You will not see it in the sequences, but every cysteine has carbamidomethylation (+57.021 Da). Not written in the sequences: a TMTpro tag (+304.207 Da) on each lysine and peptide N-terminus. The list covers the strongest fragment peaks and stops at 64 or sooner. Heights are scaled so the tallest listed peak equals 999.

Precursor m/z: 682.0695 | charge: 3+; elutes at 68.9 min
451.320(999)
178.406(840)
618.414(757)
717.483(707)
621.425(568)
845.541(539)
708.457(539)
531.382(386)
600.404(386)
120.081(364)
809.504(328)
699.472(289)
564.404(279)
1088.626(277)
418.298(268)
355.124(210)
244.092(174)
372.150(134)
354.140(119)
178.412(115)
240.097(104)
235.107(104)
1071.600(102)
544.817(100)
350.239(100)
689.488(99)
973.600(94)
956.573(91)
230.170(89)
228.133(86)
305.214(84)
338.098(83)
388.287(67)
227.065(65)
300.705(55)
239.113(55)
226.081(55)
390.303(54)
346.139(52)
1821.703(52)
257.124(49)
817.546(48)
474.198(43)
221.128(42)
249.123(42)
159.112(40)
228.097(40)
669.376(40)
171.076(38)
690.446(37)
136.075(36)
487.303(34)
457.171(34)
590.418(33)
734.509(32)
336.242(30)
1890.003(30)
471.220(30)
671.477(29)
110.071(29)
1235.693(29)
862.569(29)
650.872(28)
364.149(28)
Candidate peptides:
1. LLSVQQDFTSGLK (very high)
Theoretical neutral mass: 2043.1861 Da | Mass error: +0.3 ppm | Bonds covered: 12 of 12 | Source protein: Dysbindin (DTNBP1, Q96EV8) | Protein positions: 9-21 | Protein's organism: Homo sapiens
Labelled peaks: 451.320 y1, 564.404 y2, 621.425 y3, 708.457 y4, 809.504 y5, 956.573 y6, 1071.600 y7, 418.298 b1, 531.382 b2, 618.414 b3, 717.483 b4, 845.541 b5, 973.600 b6, 1088.626 b7, 1235.693 b8, 690.446 y4-H2O, 600.404 b3-H2O, 699.472 b4-H2O, 390.303 a1, 590.418 a3, 689.488 a4, 817.546 a5, 221.128 FT-CO internal, 228.133 VQ internal, 244.092 QD internal, 249.123 FT internal, 257.124 QQ internal, 346.139 DFT-H2O internal, 364.149 DFT internal, 372.150 QQD internal, 471.220 VQQD internal, 120.081 Imm-F, 305.214 whole tag

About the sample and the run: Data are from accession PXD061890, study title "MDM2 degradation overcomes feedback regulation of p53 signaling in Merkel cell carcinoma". Sample organism: Homo sapiens. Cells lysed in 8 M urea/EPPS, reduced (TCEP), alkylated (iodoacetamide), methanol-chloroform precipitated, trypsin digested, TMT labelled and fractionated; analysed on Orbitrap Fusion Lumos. Protein cleavage by trypsin. Acquisition details: instrument Orbitrap Fusion Lumos, fragmentation HCD.